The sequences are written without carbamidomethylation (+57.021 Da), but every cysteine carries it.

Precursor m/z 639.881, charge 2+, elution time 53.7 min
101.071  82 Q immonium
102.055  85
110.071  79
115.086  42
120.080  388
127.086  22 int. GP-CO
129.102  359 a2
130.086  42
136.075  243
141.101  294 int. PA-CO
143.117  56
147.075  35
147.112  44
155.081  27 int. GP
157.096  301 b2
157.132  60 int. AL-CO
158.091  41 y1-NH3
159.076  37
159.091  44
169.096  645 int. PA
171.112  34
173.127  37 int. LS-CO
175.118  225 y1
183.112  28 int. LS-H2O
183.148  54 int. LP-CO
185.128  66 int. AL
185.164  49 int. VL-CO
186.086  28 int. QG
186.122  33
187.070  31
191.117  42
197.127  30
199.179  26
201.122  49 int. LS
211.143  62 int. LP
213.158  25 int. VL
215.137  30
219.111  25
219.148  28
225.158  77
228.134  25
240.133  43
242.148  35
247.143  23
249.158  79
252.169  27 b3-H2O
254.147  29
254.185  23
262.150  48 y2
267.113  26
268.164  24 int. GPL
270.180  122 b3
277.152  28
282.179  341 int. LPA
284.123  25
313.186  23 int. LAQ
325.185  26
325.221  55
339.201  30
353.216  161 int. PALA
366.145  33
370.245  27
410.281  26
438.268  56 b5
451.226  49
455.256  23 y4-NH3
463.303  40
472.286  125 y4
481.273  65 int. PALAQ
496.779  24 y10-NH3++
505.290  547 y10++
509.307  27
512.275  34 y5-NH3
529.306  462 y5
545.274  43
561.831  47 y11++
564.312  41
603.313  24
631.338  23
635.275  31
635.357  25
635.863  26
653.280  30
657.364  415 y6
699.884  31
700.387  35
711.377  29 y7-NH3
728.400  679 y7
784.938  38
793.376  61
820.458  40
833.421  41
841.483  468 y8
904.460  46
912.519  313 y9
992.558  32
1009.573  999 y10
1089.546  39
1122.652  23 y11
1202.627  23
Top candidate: GVLPALAQGPLSR
Conf.: confident, 99%
Mods: none
Elemental formula: C57H99N17O16
Backbone bonds with an ion: 10 of 12
Protein match: Uncharacterized protein (PTTT1_LOCUS8415, A0A8J9SQ22)
Order not shown by the fragments: G1-V2, P10-L11

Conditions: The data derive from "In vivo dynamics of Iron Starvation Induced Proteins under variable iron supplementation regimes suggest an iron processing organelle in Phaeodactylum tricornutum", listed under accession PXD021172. The biological source of the sample is Phaeodactylum tricornutum. The sample: material: cells. The proteins underwent trypsin digestion. MS instrument: Q Exactive Plus.